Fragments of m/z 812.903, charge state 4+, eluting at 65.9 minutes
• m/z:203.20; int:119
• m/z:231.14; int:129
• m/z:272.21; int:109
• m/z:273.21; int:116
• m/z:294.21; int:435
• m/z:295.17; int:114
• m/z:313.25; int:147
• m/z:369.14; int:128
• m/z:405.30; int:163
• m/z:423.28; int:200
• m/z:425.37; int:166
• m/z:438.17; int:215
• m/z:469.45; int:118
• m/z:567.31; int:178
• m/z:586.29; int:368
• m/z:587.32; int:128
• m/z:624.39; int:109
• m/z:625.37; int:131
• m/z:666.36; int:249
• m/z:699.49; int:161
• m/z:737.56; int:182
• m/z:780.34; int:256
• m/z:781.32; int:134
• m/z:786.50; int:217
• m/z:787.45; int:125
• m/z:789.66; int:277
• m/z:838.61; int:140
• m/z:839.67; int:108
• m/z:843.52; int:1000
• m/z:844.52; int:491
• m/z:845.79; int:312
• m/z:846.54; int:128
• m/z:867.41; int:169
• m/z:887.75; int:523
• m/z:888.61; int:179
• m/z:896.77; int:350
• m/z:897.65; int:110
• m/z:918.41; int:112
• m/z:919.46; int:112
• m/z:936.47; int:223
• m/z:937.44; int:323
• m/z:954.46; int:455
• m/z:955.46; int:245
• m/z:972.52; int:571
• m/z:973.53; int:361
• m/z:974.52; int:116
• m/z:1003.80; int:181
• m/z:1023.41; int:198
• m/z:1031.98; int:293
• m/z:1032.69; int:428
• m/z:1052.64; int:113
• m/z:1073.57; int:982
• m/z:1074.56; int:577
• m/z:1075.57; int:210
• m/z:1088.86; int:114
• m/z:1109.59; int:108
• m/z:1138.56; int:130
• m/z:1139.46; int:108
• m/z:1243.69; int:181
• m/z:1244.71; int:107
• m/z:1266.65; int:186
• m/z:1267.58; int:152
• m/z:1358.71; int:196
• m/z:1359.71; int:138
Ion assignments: 294.21 y2, 423.28 y3, 586.29 y4, 699.49 y5, 786.50 y6, 843.52 y7, 972.52 y8, 1073.57 y9, 1243.69 y11, 1358.71 y12, 438.17 b3, 567.31 b4, 666.36 b5, 780.34 b6, 867.41 b7, 954.46 b8, 1138.56 b10, 1266.65 b11, 789.66 b14²⁺, 845.79 b15²⁺, 896.77 b16²⁺, 1003.80 b18²⁺, 1031.98 b19²⁺, 1088.86 b20²⁺, 405.30 y3-H2O, 936.47 b8-H2O, 273.21 a2, 587.32 y4 M+1, 781.32 b6 M+1, 787.45 y6 M+1, 844.52 y7 M+1, 973.53 y8 M+1, 1074.56 y9 M+1, 1139.46 b10 M+1, 1244.71 y11 M+1, 1267.58 b11 M+1, 1359.71 y12 M+1
What it could be: {"NWHEVNSSPSKPTILTVDGLTEGSLYEFK": 0.90}
Protein: Myomesin-2 (MYOM2, P54296)
Species: Homo sapiens
Measured neutral mass: 3247.583 Da

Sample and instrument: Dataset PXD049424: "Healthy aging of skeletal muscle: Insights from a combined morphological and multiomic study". The origin of the sample is Homo sapiens. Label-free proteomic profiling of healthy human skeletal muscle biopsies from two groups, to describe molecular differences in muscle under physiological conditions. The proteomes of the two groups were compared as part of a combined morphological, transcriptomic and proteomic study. Proteolytic enzyme: trypsin. MS instrument: Orbitrap Fusion Lumos | fragmentation: HCD. Fragments were measured at unit resolution, so match them within 0.5 m/z.